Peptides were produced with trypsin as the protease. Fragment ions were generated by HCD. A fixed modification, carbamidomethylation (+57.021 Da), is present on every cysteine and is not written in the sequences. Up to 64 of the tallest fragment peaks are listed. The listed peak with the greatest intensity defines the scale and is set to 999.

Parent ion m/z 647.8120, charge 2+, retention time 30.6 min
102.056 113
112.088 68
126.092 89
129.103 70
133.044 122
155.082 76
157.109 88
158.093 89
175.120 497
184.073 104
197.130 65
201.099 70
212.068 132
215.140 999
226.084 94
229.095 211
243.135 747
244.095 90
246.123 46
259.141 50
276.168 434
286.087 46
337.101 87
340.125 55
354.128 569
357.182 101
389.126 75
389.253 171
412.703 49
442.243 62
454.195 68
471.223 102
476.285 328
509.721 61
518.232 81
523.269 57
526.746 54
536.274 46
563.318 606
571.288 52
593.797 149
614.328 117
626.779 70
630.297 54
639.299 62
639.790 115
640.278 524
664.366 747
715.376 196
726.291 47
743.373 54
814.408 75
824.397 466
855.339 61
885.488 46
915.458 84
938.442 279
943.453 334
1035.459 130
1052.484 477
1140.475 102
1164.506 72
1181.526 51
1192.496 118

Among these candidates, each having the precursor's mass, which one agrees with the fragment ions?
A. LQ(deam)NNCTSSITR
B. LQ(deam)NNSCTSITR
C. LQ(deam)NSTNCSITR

Choice A, LQ(deam)NNCTSSITR. Tally of matched b and y ions: 15 for A, 13 for B and 10 for C.

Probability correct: 0.99
Fragment matches:
a2 215.140
b2 243.135
y6 664.366
y5 563.318
y1 175.120
y9 1052.484
y7 824.397
y2 276.168
y4 476.285
y8 938.442
NN internal 229.095
y3 389.253
y9-NH3 1035.459
imm. C(cam) 133.044
b4 471.223
b3 357.182
Q(deam)N internal 244.095
y1-NH3 158.093
y1-H2O 157.109
y9-NH3 2+ 518.232
NNC internal 389.126
y10-NH3 1164.506
NN-CO internal 201.099
b4-NH3 454.195
imm. R-NH3 112.088
precursor-NH3 2+ 639.299
y9 2+ 526.746
y10 1181.526
y2-NH3 259.141
y7 2+ 412.703